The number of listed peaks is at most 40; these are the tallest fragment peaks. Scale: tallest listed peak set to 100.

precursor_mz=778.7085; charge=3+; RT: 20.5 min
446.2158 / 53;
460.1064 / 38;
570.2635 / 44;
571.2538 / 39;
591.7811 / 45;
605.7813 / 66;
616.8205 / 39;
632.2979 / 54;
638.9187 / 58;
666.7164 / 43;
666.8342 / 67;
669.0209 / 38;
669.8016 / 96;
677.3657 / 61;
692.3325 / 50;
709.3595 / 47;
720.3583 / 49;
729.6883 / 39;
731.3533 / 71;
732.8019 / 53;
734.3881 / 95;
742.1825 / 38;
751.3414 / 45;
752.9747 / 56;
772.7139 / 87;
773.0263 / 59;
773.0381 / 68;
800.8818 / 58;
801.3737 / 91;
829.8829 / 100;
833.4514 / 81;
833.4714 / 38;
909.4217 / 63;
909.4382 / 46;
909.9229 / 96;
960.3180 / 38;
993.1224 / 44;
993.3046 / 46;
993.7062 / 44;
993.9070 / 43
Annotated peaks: 677.3657 [y5], 734.3881 [y6], 833.4514 [y7], 666.8342 [y11++], 909.4382 [y17++], 632.2979 [b6], 570.2635 [b12++], 605.7813 [b13++], 669.8016 [b14++], 751.3414 [b15++], 800.8818 [b16++], 772.7139 [precursor-H2O+++], 773.0381 [precursor-NH3+++]
Proposed peptide: [+42.0106]-TSTGKDGGGAQHAQYVGPYRLE
How sure: fairly high, 90%
Monoisotopic mass: 2333.1036 Da; Matched intensity: 38%; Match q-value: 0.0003; Organism: Mus musculus; Observed mass: 2333.104 Da

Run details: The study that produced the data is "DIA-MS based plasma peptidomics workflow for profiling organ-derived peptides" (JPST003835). The material is from Mus musculus. Conditions of this sample: material: hippocampus; extract: endogenous peptide extract. The peptides were measured without protease digestion. Note that the instrument was timsTOF HT.